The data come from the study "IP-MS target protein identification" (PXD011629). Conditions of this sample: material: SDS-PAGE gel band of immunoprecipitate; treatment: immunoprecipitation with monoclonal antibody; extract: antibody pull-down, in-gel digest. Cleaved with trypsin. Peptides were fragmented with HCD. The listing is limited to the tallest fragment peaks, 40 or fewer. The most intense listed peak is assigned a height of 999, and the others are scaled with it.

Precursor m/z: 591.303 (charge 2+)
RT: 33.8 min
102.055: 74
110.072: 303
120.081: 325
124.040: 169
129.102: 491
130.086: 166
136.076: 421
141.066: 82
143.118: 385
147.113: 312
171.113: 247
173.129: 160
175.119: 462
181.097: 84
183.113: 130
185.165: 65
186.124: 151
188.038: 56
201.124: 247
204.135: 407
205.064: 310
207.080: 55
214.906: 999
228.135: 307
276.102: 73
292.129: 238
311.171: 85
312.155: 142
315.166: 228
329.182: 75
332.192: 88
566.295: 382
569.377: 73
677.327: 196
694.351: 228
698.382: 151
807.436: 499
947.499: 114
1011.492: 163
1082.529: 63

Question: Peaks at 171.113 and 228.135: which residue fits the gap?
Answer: Subtraction gives 57.022, which matches the residue mass of glycine (G) (57.021).

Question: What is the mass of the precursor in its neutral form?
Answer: Multiplying (m/z − 1.00728) by 2 gives a neutral mass of 1180.591 Da.

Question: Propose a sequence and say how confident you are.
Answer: VAGM[+15.9949]LQSFQGK
Confidence in the match: firm, 99%

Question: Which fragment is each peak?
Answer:
147.11,y1+
204.14,y2+
332.19,y3+
566.30,y5+
694.35,y6+
807.44,y7+
1011.49,y9+
1082.53,y10+
171.11,b2+
228.14,b3+
129.10,y1-H2O+
130.09,y1-NH3+
186.12,y2-H2O+
315.17,y3-NH3+
677.33,y6-NH3+
947.50,y9-CH4SO+
311.17,b4-CH4SO+
143.12,a2+
205.06,internal GM[+15.9949]
276.10,internal AGM[+15.9949]
329.18,internal LQS
120.08,imm(F)

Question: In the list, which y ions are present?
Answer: y1, y2, y3, y5, y6, y7, y9 and y10.

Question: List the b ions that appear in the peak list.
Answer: b2 and b3.